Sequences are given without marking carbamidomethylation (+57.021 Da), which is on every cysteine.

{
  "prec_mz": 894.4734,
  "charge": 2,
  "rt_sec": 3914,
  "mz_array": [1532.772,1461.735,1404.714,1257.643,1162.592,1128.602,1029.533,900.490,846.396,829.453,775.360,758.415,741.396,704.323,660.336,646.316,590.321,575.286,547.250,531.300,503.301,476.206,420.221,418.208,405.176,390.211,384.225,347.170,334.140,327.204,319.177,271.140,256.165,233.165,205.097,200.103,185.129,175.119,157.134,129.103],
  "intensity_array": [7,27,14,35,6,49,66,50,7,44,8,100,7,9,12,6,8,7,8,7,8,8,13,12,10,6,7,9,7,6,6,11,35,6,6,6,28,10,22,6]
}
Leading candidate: AIAAGFEVEAAPAGLGTSR (prob. 90%)
Calculated monoisotopic mass: 1786.9214 Da
Precursor error: +6.1 ppm
Share of listed intensity explained: 83%
Bond coverage: 13 of 18
From protein: Type I restriction enzyme R protein N-terminal domain-containing protein (MXAN_6798, Q1CXF8)
Protein positions: 362-380
Protein's organism: Myxococcus xanthus
Annotated peaks:
ion	m/z
a2	157.134
y1	175.119
b2	185.129
int(AAG)	200.103
int(GF)	205.097
b3	256.165
b4	327.204
int(GFE)	334.140
int(AAGF)	347.170
b5	384.225
int(AGFE)	405.176
y4	420.221
y6	590.321
b7	660.336
b8-H2O	741.396
y8	758.415
y9	829.453
y10	900.490
y11	1029.533
y12	1128.602
y13	1257.643
y14	1404.714
y15	1461.735
y16	1532.772

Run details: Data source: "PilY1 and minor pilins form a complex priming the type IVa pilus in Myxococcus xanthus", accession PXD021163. This sample is of Myxococcus xanthus DK 1622 origin. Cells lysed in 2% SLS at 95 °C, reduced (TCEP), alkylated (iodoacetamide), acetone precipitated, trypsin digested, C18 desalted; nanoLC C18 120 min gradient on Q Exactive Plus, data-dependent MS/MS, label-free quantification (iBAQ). Sample conditions: strain: DK1622 derivative. The digesting enzyme was trypsin.